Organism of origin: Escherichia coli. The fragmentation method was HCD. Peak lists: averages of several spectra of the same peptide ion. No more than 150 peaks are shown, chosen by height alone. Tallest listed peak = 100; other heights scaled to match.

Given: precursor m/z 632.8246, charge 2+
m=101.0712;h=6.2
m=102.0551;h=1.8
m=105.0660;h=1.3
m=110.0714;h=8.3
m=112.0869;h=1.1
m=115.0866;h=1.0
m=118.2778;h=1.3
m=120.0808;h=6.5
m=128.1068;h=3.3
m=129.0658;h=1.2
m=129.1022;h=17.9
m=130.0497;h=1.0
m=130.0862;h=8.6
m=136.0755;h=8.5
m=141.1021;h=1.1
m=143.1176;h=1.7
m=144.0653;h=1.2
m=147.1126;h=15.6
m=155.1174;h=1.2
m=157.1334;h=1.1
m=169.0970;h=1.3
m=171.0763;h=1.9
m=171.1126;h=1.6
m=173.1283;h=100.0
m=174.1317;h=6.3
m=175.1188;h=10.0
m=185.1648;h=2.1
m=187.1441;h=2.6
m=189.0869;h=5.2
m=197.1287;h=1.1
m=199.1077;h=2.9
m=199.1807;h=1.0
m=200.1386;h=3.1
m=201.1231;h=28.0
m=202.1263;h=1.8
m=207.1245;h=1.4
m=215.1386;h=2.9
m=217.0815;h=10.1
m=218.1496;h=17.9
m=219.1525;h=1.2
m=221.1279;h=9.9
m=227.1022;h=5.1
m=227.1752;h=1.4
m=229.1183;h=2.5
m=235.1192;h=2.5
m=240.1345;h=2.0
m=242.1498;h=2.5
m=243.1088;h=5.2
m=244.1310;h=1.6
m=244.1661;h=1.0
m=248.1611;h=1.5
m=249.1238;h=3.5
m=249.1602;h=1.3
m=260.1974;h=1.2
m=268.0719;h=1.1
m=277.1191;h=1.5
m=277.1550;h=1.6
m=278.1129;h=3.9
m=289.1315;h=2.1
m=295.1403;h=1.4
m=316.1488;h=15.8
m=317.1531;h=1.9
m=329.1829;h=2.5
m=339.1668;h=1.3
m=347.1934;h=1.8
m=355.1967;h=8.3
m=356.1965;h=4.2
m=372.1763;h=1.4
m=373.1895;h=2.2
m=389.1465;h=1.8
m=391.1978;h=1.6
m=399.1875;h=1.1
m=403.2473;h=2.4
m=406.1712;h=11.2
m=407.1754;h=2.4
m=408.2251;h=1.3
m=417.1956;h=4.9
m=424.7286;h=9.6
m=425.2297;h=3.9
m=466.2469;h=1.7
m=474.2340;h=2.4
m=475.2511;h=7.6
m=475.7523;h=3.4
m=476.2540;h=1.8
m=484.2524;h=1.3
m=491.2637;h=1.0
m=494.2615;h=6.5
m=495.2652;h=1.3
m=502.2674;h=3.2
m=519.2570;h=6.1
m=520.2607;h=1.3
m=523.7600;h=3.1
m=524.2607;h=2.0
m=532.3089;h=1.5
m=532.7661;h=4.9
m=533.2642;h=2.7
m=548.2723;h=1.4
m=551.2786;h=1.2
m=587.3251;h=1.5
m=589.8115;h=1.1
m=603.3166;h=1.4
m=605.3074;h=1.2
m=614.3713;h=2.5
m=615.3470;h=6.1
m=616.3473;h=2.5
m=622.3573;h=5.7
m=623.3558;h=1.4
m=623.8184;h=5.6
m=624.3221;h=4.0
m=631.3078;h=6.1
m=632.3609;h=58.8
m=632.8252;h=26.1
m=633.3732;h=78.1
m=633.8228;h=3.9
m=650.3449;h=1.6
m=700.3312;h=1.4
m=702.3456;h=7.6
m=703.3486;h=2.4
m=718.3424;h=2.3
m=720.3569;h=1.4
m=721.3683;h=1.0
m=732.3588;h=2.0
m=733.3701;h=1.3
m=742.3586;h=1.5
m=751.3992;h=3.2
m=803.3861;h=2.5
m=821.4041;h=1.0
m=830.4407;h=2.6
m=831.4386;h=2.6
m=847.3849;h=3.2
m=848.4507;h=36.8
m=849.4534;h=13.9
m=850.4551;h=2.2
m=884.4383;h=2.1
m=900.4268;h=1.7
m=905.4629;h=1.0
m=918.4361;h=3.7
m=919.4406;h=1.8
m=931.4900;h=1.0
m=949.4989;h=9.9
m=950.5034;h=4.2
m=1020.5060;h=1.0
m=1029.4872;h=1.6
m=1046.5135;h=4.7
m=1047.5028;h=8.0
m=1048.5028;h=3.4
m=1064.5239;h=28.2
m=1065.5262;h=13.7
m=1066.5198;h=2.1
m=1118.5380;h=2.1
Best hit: SIDTPEKFEAK
Probability: 0.99
Formula: C56H89N13O20
Calculated mass: 1263.6347 Da
Share of listed intensity explained: 61%
Cleavages seen: 9 of 10
From protein: Cytochrome c-type protein TorC (torC, P33226)
Species: Escherichia coli
Order not shown by the fragments: S1-I2
Ion assignments: 102.0551 is imm(E); 120.0808 is imm(F); 129.1022 is y1-H2O; 130.0862 is y1-NH3; 147.1126 is y1; 171.1126 is TP-CO internal; 173.1283 is a2; 174.1317 is a2 13C; 189.0869 is DT-CO internal; 199.1077 is TP internal; 200.1386 is y2-H2O; 201.1231 is b2; 202.1263 is b2 13C; 217.0815 is DT internal; 218.1496 is y2; 219.1525 is y2 13C; 227.1022 is PE internal; 229.1183 is ID internal; 249.1238 is FE-CO internal; 277.1191 is FE internal; 316.1488 is b3; 317.1531 is b3 13C; 329.1829 is y3-H2O; 347.1934 is y3; 355.1967 is PEK internal; 356.1965 is PEK internal 13C; 399.1875 is b4-H2O; 417.1956 is b4; 424.7286 is y7++; 425.2297 is y7++ 13C; 466.2469 is y8-H2O++; 475.2511 is y8++; 475.7523 is y8++ 13C; 476.2540 is y4-H2O; 494.2615 is y4; 495.2652 is y4 13C; 502.2674 is PEKF internal; 523.7600 is y9-H2O++; 524.2607 is y9-H2O++ 13C; 532.7661 is y9++; 533.2642 is y9++ 13C; 622.3573 is y5; 623.3558 is y5 13C; 623.8184 is p-H2O++; 624.3221 is p-H2O++ 13C; 631.3078 is PEKFE internal; 632.8252 is p++; 702.3456 is PEKFEA internal; 703.3486 is PEKFEA internal 13C; 751.3992 is y6; 830.4407 is y7-H2O; 831.4386 is y7-H2O 13C; 848.4507 is y7; 849.4534 is y7 13C; 850.4551 is y7 13C2; 931.4900 is y8-H2O; 949.4989 is y8; 950.5034 is y8 13C; 1029.4872 is b9-H2O; 1046.5135 is y9-H2O; 1047.5028 is b9; 1048.5028 is b9 13C; 1064.5239 is y9; 1065.5262 is y9 13C; 1066.5198 is y9 13C2; 1118.5380 is b10